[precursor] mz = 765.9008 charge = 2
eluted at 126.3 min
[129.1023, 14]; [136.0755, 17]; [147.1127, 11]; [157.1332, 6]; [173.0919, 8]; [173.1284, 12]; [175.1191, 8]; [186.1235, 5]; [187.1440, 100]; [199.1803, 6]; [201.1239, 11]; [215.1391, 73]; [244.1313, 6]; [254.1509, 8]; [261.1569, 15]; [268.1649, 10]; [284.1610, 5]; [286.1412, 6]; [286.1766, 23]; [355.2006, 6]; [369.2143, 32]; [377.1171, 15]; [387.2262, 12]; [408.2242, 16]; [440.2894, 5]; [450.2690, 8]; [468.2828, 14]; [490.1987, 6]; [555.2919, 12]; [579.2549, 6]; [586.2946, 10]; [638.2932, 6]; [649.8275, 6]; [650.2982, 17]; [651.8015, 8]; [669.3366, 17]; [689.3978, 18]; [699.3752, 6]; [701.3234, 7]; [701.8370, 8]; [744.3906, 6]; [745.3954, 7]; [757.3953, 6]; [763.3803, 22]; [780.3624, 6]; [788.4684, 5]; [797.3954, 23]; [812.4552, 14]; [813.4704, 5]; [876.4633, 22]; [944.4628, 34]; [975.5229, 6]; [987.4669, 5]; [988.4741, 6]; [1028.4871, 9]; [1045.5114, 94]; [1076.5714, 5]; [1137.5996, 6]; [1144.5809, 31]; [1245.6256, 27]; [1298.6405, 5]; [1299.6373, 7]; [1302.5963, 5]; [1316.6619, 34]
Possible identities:
  TLATVTFQNFFNK (99%)
Monoisotopic mass: 1529.7878 Da
Precursor error: -0.5 ppm
Explained intensity: 68%
Cleavages seen: 11 of 12
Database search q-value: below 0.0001
Neutral mass: 1529.787 Da
Order taken from the database: T1-L2
Peak identities: 147.1127 -> y1, 261.1569 -> y2, 408.2242 -> y3, 555.2919 -> y4, 669.3366 -> y5, 797.3954 -> y6, 944.4628 -> y7, 1045.5114 -> y8, 1144.5809 -> y9, 1245.6256 -> y10, 1316.6619 -> y11, 215.1391 -> b2, 286.1766 -> b3, 387.2262 -> b4, 129.1023 -> y1-H2O, 244.1313 -> y2-NH3, 780.3624 -> y6-NH3, 1028.4871 -> y8-NH3, 1299.6373 -> y11-NH3, 649.8275 -> y11-H2O^2, 268.1649 -> b3-H2O, 369.2143 -> b4-H2O, 468.2828 -> b5-H2O, 187.1440 -> a2, 757.3953 -> precursor-NH3^2, 173.0919 -> internal AT, 173.1284 -> internal TV-CO, 201.1239 -> internal TV

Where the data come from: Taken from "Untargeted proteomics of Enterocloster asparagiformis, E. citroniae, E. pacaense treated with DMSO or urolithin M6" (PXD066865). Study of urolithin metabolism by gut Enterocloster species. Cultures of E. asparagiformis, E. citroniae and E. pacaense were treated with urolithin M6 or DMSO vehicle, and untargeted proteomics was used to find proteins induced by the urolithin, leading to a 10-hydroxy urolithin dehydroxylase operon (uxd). Conditions of this sample: material: cell lysate; treatment: vehicle (DMSO); time: 4 h. Protease used: trypsin. Analysis was carried out on Orbitrap Fusion.